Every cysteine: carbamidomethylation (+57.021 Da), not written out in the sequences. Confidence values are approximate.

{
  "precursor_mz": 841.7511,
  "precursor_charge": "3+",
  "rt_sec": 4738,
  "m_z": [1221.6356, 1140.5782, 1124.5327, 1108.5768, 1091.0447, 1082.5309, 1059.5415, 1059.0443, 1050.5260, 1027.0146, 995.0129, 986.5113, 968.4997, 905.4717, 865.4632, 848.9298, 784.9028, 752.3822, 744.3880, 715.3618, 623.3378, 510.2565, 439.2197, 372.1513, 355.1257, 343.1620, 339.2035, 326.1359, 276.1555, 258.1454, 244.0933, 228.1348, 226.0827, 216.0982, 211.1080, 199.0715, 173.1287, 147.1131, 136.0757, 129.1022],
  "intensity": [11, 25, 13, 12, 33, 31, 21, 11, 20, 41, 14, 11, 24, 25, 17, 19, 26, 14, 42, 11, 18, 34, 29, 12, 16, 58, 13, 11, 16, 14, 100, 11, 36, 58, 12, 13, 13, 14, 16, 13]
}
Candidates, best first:
1. NEVQDQLQSLM(+15.99)NNKLEIAYEK	confident, 99%
Mods: oxidation on M11; Chemical formula: C107H175N29O39S; Monoisotopic mass: 2522.2323 Da; Error: -0.3 ppm; Matched intensity: 81%; Cleavages seen: 14 of 20; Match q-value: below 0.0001; Protein match: SLH domain-containing protein (KIW84_012805, A0A9D5BIE7); Residues: 759-779
Peak labels:
129.1022 → y_1-H2O+
136.0757 → Y immonium
147.1131 → y_1+
211.1080 → y_3-H2O++
216.0982 → a_2+
226.0827 → b_2-H2O+
228.1348 → int. VQ
244.0933 → b_2+
258.1454 → y_2-H2O+
276.1555 → y_2+
326.1359 → b_3-NH3+
343.1620 → b_3+
372.1513 → int. QDQ
439.2197 → y_3+
510.2565 → y_4+
623.3378 → y_5+
752.3822 → y_6+
784.9028 → y_13++
848.9298 → y_14++
865.4632 → y_7+
905.4717 → y_15++
995.0129 → y_17-CH4SO++
1027.0146 → y_17++
1059.0443 → y_18-CH4SO++
1059.5415 → y_18-CH4SO++ iso1
1082.5309 → y_18-NH3++
1091.0447 → y_18++
1108.5768 → y_19-CH4SO++
1140.5782 → y_19++
1221.6356 → y_10+

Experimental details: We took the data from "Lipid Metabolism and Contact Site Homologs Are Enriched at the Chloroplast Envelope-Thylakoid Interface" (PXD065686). Sample organism: Lathyrus oleraceus. The sample: material: chloroplast membrane fraction; extract: sucrose gradient membrane fraction, in-gel tryptic digest. Protease used: trypsin. Instrument for these spectra: Orbitrap Eclipse.